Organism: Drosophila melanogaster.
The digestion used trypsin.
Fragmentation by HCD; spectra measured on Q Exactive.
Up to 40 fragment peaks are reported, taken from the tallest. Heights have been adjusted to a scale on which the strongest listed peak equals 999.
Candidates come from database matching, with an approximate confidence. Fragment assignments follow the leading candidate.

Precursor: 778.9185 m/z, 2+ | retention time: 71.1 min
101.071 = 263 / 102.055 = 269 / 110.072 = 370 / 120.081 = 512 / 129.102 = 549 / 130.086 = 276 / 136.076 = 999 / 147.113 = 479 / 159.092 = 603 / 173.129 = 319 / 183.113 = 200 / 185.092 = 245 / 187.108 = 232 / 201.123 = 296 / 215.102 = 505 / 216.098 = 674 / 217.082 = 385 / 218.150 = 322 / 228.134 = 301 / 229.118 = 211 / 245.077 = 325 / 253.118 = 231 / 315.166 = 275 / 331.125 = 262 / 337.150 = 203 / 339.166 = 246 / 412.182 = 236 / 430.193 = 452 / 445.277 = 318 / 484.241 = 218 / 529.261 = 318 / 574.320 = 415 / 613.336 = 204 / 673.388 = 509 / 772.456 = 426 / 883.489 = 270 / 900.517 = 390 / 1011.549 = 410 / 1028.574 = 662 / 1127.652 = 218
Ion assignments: [(147.113, "y1"), (218.150, "y2"), (445.277, "y4"), (574.320, "y5"), (673.388, "y6"), (772.456, "y7"), (900.517, "y8"), (1028.574, "y9"), (1127.652, "y10"), (215.102, "b2"), (430.193, "b4"), (529.261, "b5"), (129.102, "y1-H2O"), (130.086, "y1-NH3"), (201.123, "y2-NH3"), (883.489, "y8-NH3"), (1011.549, "y9-NH3"), (412.182, "b4-H2O"), (187.108, "a2"), (216.098, "internal TN"), (217.082, "internal DT"), (228.134, "internal VQ"), (229.118, "internal VE"), (315.166, "internal TNV"), (331.125, "internal DTN"), (101.071, "imm Q"), (102.055, "imm E")]
Proposed peptides:
* VDTNVQQVVENLAK (99%)
Calculated mass: 1555.8206 Da; Backbone bonds with an ion: 10 of 13; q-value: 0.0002; Residues the ladder does not order: V1-D2, T3-N4, N11-L12